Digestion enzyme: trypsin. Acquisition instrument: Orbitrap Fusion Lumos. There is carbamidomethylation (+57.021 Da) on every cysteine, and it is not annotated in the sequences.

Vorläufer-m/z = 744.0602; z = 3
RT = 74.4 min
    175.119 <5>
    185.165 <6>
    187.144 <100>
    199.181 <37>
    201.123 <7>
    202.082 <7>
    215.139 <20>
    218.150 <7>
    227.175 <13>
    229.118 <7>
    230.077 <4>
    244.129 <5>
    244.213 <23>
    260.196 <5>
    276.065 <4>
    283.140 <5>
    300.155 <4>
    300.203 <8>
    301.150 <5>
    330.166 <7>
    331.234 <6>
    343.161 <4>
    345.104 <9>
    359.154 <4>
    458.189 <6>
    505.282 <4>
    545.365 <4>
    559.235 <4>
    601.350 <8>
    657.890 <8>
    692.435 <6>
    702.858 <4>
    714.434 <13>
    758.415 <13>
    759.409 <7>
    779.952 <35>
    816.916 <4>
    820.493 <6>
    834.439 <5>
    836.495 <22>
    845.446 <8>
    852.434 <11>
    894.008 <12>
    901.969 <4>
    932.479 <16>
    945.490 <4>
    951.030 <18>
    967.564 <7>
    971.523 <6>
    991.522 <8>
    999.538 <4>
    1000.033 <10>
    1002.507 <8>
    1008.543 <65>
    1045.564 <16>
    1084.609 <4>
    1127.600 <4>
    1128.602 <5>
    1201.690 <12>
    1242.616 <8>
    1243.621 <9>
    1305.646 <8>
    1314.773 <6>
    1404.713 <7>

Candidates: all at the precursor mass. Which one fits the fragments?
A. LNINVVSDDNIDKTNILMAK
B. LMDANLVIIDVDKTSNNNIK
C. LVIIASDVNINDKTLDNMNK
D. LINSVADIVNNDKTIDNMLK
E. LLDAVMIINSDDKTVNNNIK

(D)

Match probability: 0.99
Explained peaks: [(199.181, "a2"), (227.175, "b2"), (260.196, "y2"), (505.282, "y4"), (702.858, "y12++"), (759.409, "y13++"), (816.916, "y14++"), (834.439, "y7"), (852.434, "y15++"), (901.969, "y16++"), (945.490, "y17++"), (1002.507, "y18++"), (1305.646, "y11"), (1404.713, "y12")]
Probably mixed in: SGVDCFQFTILAK, 2+, precursor 743.37. Ions: y2 218.150, b3 244.129, y3 331.234, b4 359.154, y5 545.365, y6 692.435, y7 820.493, y8 967.564, y10 1242.616